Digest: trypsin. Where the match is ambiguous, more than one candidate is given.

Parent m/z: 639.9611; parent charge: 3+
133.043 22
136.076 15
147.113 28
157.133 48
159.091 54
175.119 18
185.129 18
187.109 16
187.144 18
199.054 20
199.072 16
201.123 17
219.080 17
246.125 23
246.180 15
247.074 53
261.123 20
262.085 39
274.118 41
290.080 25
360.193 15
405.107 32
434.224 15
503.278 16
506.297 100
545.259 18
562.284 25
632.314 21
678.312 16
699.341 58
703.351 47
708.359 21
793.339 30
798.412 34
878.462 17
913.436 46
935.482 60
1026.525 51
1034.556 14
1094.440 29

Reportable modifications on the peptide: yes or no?
Yes: carbamidomethylation on C1.

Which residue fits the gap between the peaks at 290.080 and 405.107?
The gap amounts to 115.027; the matching residue is aspartate (D) at residue mass 115.027.

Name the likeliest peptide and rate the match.
C(cam)EDTISWLDVHQSAEK (0.99)

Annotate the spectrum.
699.341 y6 | 159.091 immonium W | 1026.525 y9 | 913.436 y8 | 262.085 a2 | 798.412 y7 | 405.107 b3 | 147.113 y1 | 290.080 b2 | 562.284 y5 | 133.043 a1 | 545.259 y5-NH3 | 434.224 y4

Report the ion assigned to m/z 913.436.
Peak m/z 913.436 -> y8: the last 8 residues (DVHQSAEK), charge 1+.